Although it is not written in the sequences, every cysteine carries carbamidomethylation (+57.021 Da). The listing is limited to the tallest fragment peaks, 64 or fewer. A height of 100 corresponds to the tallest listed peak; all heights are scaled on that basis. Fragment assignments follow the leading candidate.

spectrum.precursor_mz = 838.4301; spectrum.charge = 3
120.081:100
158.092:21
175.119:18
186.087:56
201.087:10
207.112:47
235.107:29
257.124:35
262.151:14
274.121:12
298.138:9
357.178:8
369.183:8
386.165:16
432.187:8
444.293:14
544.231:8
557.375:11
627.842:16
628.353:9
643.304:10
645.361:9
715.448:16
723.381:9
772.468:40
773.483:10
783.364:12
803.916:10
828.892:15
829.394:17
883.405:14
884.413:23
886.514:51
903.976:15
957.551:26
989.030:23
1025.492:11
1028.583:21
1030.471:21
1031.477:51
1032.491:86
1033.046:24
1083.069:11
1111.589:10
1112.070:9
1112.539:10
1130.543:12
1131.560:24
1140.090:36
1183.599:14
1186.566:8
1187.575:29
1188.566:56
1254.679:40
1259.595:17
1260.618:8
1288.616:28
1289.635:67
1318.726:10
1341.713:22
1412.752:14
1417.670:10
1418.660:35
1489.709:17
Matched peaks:
ion	m/z
y1	175.12
y4	444.29
y5	557.38
y7	715.45
y8	772.47
y9	886.51
y10	957.55
y11	1028.58
y13	1254.68
y13 2+	627.84
y14	1341.71
y15	1412.75
y17 2+	803.92
y19 2+	903.98
y21 2+	989.03
y23 2+	1083.07
y24 2+	1111.59
y25 2+	1140.09
y26 2+	1183.60
b2	235.11
b14	1259.60
y1-NH3	158.09
b3-H2O	274.12
b5-H2O	432.19
a2	207.11
internal-EA	201.09
internal-PEA	298.14
F immonium	120.08
Rank 1: FSGGTSGLSIGHASPEAANGGTIGLVR (firm, 99%)
Modified residues: none
Molecular formula: C107H173N33O37
Precursor error: +0.6 ppm
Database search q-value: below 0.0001
Observed mass: 2512.268 Da
Likely also present: NAAETGVFTCNFVSR/2 at m/z 836.89, with b2 186.09, b3 257.12, y2 262.15, b4 386.17, b7 643.30, y7 883.41, y8 1030.47, y10 1186.57

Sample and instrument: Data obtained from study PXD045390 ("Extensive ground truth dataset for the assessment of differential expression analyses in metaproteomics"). Digestion of the proteins employed trypsin. The spectra come from Orbitrap Exploris 480, and fragmentation was by HCD.